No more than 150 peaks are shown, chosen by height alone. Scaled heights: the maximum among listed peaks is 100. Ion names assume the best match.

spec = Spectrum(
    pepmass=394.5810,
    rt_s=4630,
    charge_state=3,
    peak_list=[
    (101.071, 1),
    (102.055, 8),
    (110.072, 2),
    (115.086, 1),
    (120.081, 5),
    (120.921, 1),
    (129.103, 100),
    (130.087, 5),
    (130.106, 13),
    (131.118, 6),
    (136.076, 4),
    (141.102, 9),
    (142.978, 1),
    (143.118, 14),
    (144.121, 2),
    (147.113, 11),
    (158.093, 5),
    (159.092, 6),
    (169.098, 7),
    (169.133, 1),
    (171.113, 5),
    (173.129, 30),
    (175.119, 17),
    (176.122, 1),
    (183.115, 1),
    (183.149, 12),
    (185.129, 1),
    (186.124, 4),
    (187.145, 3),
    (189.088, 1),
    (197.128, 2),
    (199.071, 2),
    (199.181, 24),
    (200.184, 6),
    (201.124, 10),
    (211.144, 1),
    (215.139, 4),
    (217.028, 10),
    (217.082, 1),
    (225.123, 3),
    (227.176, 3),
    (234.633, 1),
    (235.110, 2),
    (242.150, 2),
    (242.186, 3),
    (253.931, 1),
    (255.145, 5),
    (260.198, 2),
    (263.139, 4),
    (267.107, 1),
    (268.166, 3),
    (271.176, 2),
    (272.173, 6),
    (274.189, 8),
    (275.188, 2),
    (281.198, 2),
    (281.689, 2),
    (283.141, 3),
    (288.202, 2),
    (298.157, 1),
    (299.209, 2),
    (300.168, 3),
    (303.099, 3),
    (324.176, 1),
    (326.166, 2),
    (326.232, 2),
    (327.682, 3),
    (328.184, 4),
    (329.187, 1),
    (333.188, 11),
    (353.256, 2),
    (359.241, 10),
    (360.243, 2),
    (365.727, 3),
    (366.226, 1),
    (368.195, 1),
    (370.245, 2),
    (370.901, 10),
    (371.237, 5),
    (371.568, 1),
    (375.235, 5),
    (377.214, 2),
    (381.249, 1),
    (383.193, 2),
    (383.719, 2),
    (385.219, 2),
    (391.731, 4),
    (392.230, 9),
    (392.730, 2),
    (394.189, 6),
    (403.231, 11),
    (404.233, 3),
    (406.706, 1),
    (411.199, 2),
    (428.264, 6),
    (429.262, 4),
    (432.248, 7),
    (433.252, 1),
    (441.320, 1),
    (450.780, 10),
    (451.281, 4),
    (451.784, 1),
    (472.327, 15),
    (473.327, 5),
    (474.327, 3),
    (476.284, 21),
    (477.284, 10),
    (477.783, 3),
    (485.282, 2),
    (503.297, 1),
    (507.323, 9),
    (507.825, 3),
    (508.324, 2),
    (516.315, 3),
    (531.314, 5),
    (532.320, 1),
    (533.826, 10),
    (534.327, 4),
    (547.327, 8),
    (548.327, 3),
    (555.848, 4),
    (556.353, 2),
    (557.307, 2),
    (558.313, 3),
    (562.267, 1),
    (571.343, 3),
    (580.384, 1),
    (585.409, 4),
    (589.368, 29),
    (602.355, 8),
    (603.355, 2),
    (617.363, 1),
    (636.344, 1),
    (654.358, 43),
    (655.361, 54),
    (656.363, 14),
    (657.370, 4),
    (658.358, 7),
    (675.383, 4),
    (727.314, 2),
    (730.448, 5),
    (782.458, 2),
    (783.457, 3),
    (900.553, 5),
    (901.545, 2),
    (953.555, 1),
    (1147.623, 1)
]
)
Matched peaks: 129.103 y1-H2O, 130.106 y1-H2O isotope, 147.113 y1, 450.780 y9^2+, 370.901 y11^3+, 141.102 a2, 507.323 y10^2+, 602.355 y6, 102.055 immonium E, 432.248 y4, 169.098 b2, 130.087 y1-NH3, 371.237 y11^3+ isotope, 730.448 y7, 900.553 y9, 531.314 y5, 555.848 y11^2+, 451.281 y9^2+ isotope, 507.825 y10^2+ isotope, 365.727 y7^2+, 603.355 y6 isotope, 281.689 b6-H2O^2+, 556.353 y11^2+ isotope, 508.324 y10^2+ 2nd isotope, 433.252 y4 isotope, 532.320 y5 isotope, 366.226 y7^2+ isotope, 451.784 y9^2+ 2nd isotope, 580.384 b6, 371.568 y11^3+ 2nd isotope
Best match: APIGLKAVVGEK
Assignment confidence: 90%
Elemental formula: C54H96N14O15; Precursor error: +2.7 ppm; Explained intensity: 28%; Cleavages seen: 8 of 11; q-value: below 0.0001; Protein match: Syntaxin-binding protein 1 (STXBP1, P61764); Position in protein: 2-13; Taxon: Homo sapiens

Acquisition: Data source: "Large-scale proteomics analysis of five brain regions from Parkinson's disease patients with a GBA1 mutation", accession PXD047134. Sample organism: Homo sapiens. The sample: material: brain tissue; clinical group: idiopathic Parkinson's disease. Proteins were subjected to digestion with trypsin. Mass spectrometer: Q Exactive HF. Fragmentation method: HCD.